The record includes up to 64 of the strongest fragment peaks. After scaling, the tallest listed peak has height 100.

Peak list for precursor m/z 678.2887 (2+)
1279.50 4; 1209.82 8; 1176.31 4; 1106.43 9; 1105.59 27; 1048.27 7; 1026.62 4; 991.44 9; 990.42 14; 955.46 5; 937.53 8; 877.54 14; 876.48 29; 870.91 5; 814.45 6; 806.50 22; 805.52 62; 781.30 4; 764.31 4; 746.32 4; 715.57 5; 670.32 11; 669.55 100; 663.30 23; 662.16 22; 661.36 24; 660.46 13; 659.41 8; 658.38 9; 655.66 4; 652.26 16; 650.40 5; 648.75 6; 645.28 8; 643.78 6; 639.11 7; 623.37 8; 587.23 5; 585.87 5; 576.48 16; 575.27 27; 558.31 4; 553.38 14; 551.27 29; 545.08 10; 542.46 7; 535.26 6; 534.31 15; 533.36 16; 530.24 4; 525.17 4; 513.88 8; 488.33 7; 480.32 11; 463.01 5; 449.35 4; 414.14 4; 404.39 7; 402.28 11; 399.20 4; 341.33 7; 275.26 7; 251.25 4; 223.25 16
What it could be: {"SYDNAETGNEGAK": "almost certain"}
Molecular formula: C54H82N16O25; Calculated mass: 1354.5637 Da; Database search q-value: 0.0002; Measured neutral mass: 1354.563 Da; Stretches of unproven order: S1-Y2, E6-T7, G8-N9, G11-K13
Annotated peaks:
275.26 y_3
404.39 y_4
575.27 y_6
805.52 y_8
876.48 y_9
990.42 y_10
1105.59 y_11
553.38 y_11(2+)
251.25 b_2
480.32 b_4
551.27 b_5
781.30 b_7
558.31 y_6-17
658.38 y_7-18
533.36 b_5-18
663.30 b_6-17
764.31 b_7-17
223.25 a_2
652.26 a_6
669.55 p-18(2+)
806.50 y_8 13C
877.54 y_9 13C
991.44 y_10 13C
1106.43 y_11 13C

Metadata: The study's record names Bathymodiolus thermophilus and Bathymodiolus azoricus. Sample conditions: material: gill tissue. The enzyme used for digestion was trypsin. Fragment masses are of low resolution, good to about 0.5 m/z.